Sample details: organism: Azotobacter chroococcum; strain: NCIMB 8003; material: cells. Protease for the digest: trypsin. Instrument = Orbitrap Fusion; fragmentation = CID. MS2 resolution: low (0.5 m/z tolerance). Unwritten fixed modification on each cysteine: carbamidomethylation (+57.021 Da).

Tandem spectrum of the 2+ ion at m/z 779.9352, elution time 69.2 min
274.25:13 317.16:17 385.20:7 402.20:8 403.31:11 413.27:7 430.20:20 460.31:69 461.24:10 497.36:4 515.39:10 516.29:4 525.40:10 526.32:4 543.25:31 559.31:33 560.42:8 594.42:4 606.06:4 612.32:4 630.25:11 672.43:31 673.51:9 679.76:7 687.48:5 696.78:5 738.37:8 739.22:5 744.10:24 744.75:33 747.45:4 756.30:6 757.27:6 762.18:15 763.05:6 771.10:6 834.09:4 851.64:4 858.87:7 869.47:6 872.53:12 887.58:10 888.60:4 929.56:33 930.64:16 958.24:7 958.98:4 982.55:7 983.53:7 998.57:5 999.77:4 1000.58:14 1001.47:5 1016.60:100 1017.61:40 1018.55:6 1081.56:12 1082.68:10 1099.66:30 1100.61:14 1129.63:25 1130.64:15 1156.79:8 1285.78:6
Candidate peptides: {"SNDLISGSLLVGEVR": 0.99}
Molecular formula: C66H115N19O24; Error: +12.6 ppm; Bond coverage: 10 of 14; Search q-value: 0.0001; Neutral mass: 1557.856 Da
Peaks accounted for: y10 = 1016.60 | y4 = 460.31 | y10 isotope = 1017.61 | y5 = 559.31 | y9 = 929.56 | b5 = 543.25 | y6 = 672.43 | b11 = 1099.66 | y11 = 1129.63 | b4 = 430.20 | b3 = 317.16 | y9 isotope = 930.64 | y11 isotope = 1130.64 | b11 isotope = 1100.61 | b10 = 1000.58 | y2 = 274.25 | y8 = 872.53 | b11-H2O = 1081.56 | b6 = 630.25 | y3 = 403.31 | y4 isotope = 461.24 | a5 = 515.39 | b5-H2O = 525.40 | b11-H2O isotope = 1082.68 | b9 = 887.58 | y6 isotope = 673.51 | b12 = 1156.79 | y5 isotope = 560.42 | a4 = 402.20 | y3-H2O = 385.20 | b10-NH3 = 983.53 | b10-H2O = 982.55 | b4-NH3 = 413.27 | p-H2O(2+) = 771.10 | b9-H2O = 869.47 | b8-NH3 = 757.27 | b13 = 1285.78 | b8-H2O = 756.30 | y10-H2O = 998.57 | b10 isotope = 1001.47 | b7 = 687.48 | b6-H2O = 612.32 | b9 isotope = 888.60